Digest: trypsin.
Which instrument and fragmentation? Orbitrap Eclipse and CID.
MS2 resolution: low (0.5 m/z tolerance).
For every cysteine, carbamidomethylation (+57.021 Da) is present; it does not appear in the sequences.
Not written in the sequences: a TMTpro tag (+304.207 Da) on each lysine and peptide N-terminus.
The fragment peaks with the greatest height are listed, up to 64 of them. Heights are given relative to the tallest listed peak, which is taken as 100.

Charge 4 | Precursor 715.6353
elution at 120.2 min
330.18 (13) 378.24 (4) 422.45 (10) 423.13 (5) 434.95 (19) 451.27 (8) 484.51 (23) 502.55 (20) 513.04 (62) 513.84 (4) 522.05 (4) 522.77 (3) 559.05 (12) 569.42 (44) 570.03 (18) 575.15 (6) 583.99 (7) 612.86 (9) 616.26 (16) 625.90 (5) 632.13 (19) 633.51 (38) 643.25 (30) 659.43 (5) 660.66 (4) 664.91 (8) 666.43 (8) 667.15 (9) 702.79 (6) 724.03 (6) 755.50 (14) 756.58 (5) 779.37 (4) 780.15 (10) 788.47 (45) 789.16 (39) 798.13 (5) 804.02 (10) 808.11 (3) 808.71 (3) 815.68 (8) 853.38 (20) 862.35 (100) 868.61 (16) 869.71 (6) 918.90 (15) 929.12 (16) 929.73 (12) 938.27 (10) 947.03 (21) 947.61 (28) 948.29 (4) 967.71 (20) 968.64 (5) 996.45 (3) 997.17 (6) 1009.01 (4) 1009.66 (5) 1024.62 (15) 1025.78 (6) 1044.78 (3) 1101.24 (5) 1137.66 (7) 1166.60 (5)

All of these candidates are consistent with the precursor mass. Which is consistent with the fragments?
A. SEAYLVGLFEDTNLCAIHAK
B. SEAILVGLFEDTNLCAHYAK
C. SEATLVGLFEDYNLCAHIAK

Candidate A: SEAYLVGLFEDTNLCAIHAK. In terms of matched b and y ions, the counts are 26 for A, 6 for B and 9 for C.

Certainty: very high
Annotation: 451.27 = y1, 659.43 = y3, 422.45 = y5²⁺, 502.55 = y6²⁺, 559.05 = y7²⁺, 616.26 = y8²⁺, 666.43 = y9²⁺, 724.03 = y10²⁺, 788.47 = y11²⁺, 862.35 = y12²⁺, 918.90 = y13²⁺, 612.86 = y13³⁺, 947.03 = y14²⁺, 632.13 = y14³⁺, 755.50 = b4, 868.61 = b5, 434.95 = b5²⁺, 967.71 = b6, 484.51 = b6²⁺, 1024.62 = b7, 513.04 = b7²⁺, 1137.66 = b8, 815.68 = b12²⁺, 929.12 = b14²⁺, 1101.24 = b17²⁺, 938.27 = y14-H2O²⁺, 569.42 = b8²⁺ or y12-H2O³⁺, 756.58 = b4 13C, 869.71 = b5 13C, 968.64 = b6 13C, 1025.78 = b7 13C